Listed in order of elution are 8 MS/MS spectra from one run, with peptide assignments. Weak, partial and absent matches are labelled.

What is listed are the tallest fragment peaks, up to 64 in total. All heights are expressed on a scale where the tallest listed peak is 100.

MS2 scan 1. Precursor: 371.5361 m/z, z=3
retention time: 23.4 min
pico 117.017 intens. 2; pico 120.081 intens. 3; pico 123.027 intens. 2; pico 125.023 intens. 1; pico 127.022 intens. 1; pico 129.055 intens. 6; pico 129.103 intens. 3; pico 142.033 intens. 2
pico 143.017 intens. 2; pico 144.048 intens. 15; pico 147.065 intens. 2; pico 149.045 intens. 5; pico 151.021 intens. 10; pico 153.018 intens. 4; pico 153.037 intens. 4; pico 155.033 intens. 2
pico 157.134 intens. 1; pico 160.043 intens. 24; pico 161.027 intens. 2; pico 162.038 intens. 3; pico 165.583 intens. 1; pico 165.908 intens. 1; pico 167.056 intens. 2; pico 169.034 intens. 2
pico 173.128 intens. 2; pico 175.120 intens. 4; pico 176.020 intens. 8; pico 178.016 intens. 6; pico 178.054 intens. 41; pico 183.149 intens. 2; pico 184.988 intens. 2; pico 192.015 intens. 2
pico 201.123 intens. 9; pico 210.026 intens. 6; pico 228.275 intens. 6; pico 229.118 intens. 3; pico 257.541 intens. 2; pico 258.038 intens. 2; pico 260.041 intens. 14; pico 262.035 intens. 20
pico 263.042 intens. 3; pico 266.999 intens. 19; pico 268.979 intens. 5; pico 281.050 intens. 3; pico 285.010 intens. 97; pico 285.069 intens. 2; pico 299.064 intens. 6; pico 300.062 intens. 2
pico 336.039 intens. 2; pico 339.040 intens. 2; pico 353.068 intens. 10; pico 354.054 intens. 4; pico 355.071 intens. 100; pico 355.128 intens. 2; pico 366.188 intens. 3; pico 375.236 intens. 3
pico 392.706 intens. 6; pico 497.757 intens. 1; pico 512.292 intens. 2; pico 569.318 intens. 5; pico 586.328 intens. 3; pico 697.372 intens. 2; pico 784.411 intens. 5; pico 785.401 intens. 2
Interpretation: VEVSQGHSIR as its M+1 isotope - fairly confident
Mods: none
Calculated mass: 1110.5782 Da
Measured neutral mass: 1111.586 Da (M+1 peak)
Order not shown by the fragments: V1-E2, S8-I9
Matched peaks:
175.120: y1
201.123: a2
229.118: b2
375.236: y3
392.706: y7^2
497.757: y9-18^2
512.292: y4
569.318: y5
697.372: y6
784.411: y7

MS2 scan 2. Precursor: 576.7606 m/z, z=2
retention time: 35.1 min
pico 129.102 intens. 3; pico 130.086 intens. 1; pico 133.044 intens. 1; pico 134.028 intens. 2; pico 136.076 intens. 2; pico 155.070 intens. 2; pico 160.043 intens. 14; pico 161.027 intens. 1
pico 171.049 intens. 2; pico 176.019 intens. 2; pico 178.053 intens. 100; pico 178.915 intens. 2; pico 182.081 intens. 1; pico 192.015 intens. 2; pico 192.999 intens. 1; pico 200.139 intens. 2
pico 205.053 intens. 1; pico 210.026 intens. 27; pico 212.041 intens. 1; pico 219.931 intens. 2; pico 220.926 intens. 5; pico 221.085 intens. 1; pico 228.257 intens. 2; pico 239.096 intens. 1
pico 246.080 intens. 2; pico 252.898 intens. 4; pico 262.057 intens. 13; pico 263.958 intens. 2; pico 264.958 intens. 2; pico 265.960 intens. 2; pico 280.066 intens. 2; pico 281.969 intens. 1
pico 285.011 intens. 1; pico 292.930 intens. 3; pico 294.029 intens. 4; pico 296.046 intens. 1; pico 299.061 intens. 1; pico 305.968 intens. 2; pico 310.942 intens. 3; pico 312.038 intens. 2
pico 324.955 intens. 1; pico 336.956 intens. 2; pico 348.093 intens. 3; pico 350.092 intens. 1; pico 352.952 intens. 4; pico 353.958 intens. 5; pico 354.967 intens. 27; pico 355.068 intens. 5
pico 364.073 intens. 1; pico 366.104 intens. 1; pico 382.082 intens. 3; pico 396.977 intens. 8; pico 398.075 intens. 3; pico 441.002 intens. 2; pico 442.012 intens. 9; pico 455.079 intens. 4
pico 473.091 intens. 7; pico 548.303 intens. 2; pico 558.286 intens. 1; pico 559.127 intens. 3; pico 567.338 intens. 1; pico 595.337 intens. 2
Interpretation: QRNPVC[Carbamidomethyl]TDY - doubtful
Measured neutral mass: 1151.507 Da
Matched peaks:
133.044: immonium C(cam)
136.076: immonium Y
182.081: y1
567.338: a5
595.337: b5

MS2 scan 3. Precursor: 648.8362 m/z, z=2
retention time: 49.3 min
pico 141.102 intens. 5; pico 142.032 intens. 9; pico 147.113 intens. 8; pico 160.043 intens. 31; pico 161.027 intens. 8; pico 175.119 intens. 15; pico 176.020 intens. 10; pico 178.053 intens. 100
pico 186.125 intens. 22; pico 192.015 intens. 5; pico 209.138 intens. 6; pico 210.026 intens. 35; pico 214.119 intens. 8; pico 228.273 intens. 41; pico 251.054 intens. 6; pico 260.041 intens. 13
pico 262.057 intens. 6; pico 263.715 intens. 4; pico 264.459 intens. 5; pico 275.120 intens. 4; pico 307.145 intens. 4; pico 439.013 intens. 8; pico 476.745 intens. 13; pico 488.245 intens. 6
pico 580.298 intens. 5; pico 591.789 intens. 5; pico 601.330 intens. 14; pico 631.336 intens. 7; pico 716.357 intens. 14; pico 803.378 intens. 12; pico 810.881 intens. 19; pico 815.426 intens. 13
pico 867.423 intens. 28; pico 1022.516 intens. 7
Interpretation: LTEHVDLPTDR as its M+1 isotope - confident
Mods: none
Calculated mass: 1294.6517 Da
Measured neutral mass: 1295.658 Da (M+1 peak)
Order not shown by the fragments: T2-E3, P8-D10
Matched peaks:
175.119: y1
476.745: y8^2
488.245: y4
591.789: y10^2
601.330: y5
716.357: y6
815.426: y7

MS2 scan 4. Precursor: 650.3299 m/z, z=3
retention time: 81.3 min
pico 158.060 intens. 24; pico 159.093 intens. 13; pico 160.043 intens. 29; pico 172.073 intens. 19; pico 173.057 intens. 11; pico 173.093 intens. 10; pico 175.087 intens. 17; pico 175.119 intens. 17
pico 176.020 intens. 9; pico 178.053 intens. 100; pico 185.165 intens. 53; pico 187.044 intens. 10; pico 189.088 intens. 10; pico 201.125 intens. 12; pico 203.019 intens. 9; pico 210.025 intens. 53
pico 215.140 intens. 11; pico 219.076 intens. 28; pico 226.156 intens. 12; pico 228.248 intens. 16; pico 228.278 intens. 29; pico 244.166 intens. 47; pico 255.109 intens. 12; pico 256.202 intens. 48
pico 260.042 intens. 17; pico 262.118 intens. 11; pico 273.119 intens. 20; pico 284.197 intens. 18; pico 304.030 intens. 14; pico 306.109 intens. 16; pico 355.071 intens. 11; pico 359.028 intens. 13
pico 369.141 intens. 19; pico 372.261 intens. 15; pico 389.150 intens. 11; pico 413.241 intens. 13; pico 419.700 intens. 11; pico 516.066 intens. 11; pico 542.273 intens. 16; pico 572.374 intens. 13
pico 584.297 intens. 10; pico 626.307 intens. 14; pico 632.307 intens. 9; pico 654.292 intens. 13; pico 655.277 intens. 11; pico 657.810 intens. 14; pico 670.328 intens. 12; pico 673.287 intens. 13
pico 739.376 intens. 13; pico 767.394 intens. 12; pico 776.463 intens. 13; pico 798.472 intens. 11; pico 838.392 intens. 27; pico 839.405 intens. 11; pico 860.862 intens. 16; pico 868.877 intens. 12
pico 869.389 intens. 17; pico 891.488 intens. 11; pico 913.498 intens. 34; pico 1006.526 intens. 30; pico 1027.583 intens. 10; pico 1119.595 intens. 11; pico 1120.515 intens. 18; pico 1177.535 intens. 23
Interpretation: [Carbamidomethyl]-ILEEQC[Carbamidomethyl]LDDGFSLKPK - leaning
Measured neutral mass: 1947.968 Da
Matched peaks:
226.156: y2-18
244.166: y2
256.202: a2
284.197: b2
372.261: y3
389.150: internal-C[Carbamidomethyl]LD
413.241: b3
542.273: b4
572.374: y5
670.328: b5
776.463: y7
891.488: y8
1006.526: y9
1119.595: y10

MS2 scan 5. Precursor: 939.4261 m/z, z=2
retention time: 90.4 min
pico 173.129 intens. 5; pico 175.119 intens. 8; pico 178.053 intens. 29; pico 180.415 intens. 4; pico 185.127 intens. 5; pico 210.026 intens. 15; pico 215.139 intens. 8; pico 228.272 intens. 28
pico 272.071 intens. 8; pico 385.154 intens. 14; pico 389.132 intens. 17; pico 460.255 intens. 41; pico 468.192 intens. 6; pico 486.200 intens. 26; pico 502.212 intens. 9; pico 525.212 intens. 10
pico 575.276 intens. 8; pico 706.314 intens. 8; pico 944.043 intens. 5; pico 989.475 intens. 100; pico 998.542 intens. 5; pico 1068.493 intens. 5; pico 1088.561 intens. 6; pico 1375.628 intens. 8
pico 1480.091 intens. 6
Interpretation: QC[Carbamidomethyl]LTGDDVPSVMDPTSR - fairly confident
Mods: carbamidomethylation on C2
Calculated mass: 1876.8295 Da
Measured neutral mass: 1876.838 Da
Order not shown by the fragments: Q1-T4, G5-D7, P9-V11, P14-S16
Matched peaks:
175.119: y1
215.139: internal-LT
272.071: b2-17
385.154: b3-17
389.132: internal-TGDD
460.255: y4
486.200: b4-17
575.276: y5
706.314: y6
989.475: y9
1088.561: y10
1375.628: y13

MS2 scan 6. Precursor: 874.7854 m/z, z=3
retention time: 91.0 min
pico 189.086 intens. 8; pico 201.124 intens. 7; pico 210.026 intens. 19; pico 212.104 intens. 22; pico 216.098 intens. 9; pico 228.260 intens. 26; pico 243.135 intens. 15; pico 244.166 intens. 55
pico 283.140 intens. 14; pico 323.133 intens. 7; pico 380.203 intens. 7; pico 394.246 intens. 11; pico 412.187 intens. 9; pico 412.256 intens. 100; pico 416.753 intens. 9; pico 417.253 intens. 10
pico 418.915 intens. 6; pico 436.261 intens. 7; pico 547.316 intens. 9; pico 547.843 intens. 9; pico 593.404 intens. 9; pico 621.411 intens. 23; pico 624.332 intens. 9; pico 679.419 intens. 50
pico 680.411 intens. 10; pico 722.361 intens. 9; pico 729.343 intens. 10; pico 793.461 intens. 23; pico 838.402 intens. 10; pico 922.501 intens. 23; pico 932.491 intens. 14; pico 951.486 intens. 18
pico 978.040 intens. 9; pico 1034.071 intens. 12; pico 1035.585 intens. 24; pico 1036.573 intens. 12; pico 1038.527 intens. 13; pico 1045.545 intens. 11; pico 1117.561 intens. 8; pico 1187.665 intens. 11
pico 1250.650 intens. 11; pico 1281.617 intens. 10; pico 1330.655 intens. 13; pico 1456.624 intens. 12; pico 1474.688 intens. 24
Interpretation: STDANLVHISYESGILENPAVPAPK - fairly confident
Mods: none
Calculated mass: 2621.3337 Da
Measured neutral mass: 2621.334 Da
Order not shown by the fragments: S1-T2, D3-H8, Y11-G14, P19-V21, P22-A23, P24-K25
Matched peaks:
189.086: b2
201.124: internal-IS
212.104: internal-NP
243.135: internal-LE
244.166: y2
283.140: internal-NPA
394.246: y4-18
412.187: internal-ENPA
412.256: y4
679.419: y7
729.343: b14-17^2
793.461: y8
838.402: b8
922.501: y9
951.486: b9
1035.585: y10
1038.527: b10
1187.665: y12-18
1474.688: b14

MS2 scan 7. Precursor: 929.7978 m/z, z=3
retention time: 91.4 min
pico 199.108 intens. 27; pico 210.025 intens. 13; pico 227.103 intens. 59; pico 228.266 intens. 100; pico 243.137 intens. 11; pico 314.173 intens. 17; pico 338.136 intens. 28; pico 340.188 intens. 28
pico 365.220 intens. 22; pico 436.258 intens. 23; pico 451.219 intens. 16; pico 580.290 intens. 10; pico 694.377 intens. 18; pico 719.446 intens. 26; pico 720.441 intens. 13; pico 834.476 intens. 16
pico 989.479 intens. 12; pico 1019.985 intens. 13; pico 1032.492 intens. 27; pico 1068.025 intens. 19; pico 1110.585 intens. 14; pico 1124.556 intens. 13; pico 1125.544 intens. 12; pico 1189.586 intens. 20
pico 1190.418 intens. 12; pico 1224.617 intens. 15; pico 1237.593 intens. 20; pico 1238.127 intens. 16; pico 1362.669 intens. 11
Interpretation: AIEPELASAENVTTHDSSTN[Deamidated]GLIAFAK - fairly confident
Mods: deamidation on N20
Calculated mass: 2786.3610 Da
Measured neutral mass: 2786.372 Da
Order not shown by the fragments: A1-E3, P4-E5, S8-N11, T13-T19, G21-I23, F25-K27
Matched peaks:
314.173: b3
340.188: internal-IEP
365.220: y3
436.258: y4
719.446: y7
834.476: y8
1032.492: y20^2
1068.025: y21^2
1124.556: y22^2
1125.544: b11
1224.617: b12
1237.593: y24^2

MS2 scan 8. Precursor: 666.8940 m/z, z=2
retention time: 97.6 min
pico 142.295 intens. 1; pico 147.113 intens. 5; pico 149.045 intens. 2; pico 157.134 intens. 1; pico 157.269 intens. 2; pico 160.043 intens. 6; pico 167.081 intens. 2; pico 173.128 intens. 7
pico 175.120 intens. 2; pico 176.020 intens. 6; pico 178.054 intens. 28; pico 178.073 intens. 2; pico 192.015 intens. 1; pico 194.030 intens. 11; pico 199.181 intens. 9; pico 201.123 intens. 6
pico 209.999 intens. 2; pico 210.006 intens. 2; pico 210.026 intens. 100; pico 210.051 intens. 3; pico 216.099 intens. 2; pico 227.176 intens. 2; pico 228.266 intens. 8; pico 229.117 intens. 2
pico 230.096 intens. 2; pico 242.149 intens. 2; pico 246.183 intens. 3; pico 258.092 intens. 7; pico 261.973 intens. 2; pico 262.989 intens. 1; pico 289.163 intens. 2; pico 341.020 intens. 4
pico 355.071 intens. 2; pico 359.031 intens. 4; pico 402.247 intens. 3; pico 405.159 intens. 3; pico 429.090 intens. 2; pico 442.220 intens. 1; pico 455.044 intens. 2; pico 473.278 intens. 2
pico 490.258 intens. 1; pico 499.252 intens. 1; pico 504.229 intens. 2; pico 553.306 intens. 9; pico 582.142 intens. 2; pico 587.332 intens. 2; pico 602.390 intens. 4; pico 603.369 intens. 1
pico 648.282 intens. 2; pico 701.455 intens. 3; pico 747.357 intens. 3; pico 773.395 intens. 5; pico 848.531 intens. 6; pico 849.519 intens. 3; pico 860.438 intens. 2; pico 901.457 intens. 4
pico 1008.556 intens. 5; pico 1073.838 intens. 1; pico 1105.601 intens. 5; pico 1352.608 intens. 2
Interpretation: ILPC[Carbamidomethyl]FVSGVIVK as its M+1 isotope - confident
Mods: carbamidomethylation on C4
Calculated mass: 1330.7683 Da
Measured neutral mass: 1331.773 Da (M+1 peak)
Order not shown by the fragments: S7-I10
Matched peaks:
147.113: y1
199.181: a2
227.176: b2
246.183: y2
553.306: y10^2
602.390: y6
701.455: y7
848.531: y8
1008.556: y9
1105.601: y10

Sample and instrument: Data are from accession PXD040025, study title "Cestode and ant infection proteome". This one is from Temnothorax nylanderi. Haemolymph in ammonium bicarbonate, reduced (DTT), alkylated (iodoacetamide), LysC/trypsin digested, C18 StageTip; nanoLC 50 cm C18, 90 min gradient, Orbitrap Exploris 480 Top20 DDA with HCD. The enzyme used for digestion was trypsin. Fragmentation mode: HCD.